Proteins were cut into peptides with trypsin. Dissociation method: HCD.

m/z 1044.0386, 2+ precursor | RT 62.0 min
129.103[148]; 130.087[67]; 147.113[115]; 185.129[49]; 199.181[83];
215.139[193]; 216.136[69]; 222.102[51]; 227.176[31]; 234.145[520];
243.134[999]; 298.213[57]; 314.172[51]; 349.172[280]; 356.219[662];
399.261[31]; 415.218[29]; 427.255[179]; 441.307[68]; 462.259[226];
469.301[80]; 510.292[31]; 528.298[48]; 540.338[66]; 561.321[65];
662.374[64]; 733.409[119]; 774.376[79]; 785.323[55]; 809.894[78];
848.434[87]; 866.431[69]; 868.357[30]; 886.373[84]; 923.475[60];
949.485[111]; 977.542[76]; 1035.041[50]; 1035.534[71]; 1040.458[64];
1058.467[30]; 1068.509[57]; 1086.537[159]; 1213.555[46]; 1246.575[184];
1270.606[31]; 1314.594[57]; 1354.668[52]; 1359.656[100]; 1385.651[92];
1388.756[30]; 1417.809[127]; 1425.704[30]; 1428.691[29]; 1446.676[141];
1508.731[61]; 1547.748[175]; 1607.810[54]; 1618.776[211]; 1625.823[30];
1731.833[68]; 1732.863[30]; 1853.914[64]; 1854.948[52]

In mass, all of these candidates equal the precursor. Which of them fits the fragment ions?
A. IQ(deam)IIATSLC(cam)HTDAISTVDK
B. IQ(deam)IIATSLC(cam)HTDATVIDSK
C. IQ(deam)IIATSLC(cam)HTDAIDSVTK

B - IQ(deam)IIATSLC(cam)HTDATVIDSK. The b and y ions that match come to 23 for A, 27 for B and 21 for C.

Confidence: 99%
Fragment matches: 129.103 y1-18; 130.087 y1-17; 147.113 y1; 185.129 int. IA; 199.181 int. II-28; 215.139 a2; 216.136 y2-18; 227.176 int. II; 234.145 y2; 243.134 b2; 298.213 int. IIA; 349.172 y3; 356.219 b3; 399.261 int. IIAT; 415.218 int. VIDS; 427.255 int. Q(deam)IIA; 441.307 a4; 462.259 y4; 469.301 b4; 540.338 b5; 561.321 y5; 662.374 y6; 733.409 y7; 774.376 y14(2+); 809.894 y15(2+); 848.434 y8; 866.431 y16(2+); 949.485 y9; 1035.041 precursor-18(2+); 1035.534 precursor-17(2+); 1086.537 y10; 1246.575 y11; 1354.668 b12; 1359.656 y12; 1425.704 b13; 1428.691 y13-18; 1446.676 y13; 1508.731 b14-18; 1547.748 y14; 1607.810 b15-18; 1618.776 y15; 1625.823 b15; 1731.833 y16; 1853.914 b17